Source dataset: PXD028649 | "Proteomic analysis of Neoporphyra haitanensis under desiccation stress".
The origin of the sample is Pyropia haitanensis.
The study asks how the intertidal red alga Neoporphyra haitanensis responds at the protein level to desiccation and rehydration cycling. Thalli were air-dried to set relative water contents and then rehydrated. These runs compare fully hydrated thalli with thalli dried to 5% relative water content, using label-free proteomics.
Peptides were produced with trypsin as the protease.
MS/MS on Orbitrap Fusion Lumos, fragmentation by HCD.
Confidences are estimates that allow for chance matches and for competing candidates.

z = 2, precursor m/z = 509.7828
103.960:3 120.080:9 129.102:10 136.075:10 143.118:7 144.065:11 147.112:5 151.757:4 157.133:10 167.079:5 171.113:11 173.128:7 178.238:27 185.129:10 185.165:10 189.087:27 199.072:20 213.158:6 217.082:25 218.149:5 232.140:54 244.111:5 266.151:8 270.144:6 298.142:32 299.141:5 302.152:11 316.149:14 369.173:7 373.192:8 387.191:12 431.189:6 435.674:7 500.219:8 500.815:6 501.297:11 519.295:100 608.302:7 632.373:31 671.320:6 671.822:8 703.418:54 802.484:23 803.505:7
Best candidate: DTVALPGFAK (confidence 0.99)
PTMs: none
Calculated monoisotopic mass: 1017.5495 Da
Matched intensity: 64%
Backbone bonds with an ion: 6 of 9
Neutral mass: 1017.551 Da
Order taken from the database: D1-T2, P6-F8
Peaks accounted for:
103.960 3 none
120.080 9 immonium F
129.102 10 y1-H2O
136.075 10 none
143.118 7 int VA-CO
144.065 11 none
147.112 5 y1
151.757 4 none
157.133 10 int AL-CO
167.079 5 none
171.113 11 int VA
173.128 7 none
178.238 27 none
185.129 10 int AL
185.165 10 none
189.087 27 a2
199.072 20 b2-H2O
213.158 6 none
217.082 25 b2
218.149 5 y2
232.140 54 none
244.111 5 none
266.151 8 none
270.144 6 none
298.142 32 b3-H2O
299.141 5 none
302.152 11 int PGF
316.149 14 b3
369.173 7 b4-H2O
373.192 8 none
387.191 12 b4
431.189 6 none
435.674 7 none
500.219 8 none
500.815 6 none
501.297 11 none
519.295 100 y5
608.302 7 none
632.373 31 y6
671.320 6 none
671.822 8 none
703.418 54 y7
802.484 23 y8
803.505 7 none